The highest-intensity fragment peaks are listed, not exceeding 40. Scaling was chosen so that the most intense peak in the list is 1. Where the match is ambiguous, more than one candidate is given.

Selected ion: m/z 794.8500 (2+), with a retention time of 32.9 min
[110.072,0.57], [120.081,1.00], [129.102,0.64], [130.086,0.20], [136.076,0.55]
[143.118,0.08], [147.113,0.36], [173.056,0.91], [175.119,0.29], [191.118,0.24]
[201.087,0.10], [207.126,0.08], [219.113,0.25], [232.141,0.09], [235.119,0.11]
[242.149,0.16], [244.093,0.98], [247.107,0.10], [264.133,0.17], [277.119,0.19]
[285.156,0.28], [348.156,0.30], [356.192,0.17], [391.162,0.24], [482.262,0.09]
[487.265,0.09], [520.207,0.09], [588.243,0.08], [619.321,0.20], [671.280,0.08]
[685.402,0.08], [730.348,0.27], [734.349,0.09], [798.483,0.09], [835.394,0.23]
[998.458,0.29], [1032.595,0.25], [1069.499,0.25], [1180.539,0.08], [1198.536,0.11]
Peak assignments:
147.113: y1 +K
482.262: y4 +ATY
619.321: y5 +H
734.349: y6 +D
835.394: y7 +T
998.458: y8 +Y
1069.499: y9 +A
1198.536: y10 +E
173.056: b1 +[Carbamyl]-E
244.093: b2 +A
391.162: b3 +F
520.207: b4 +E
129.102: y1-H2O
130.086: y1-NH3
1180.539: y10-H2O
191.118: AF-CO internal
201.087: EA internal
219.113: AF internal
277.119: FE internal
348.156: AFE internal
110.072: Imm-H
120.081: Imm-F
136.076: Imm-Y
Plausible peptides:
#1 [Carbamyl]-EAFEAYTDHATYK	high
Modifications: carbamylation on the N-terminus; Protein's organism: Homo sapiens; Precursor neutral mass: 1587.685 Da

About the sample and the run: The sample material stems from Homo sapiens. Sample conditions: material: lung tissue; clinical group: adjacent non-tumor lung; method: label-free LC-MS/MS, Q Exactive, basic reversed-phase fractionation; fraction: bRPLC fraction 06. The digestion used trypsin. Precursors were fragmented using HCD.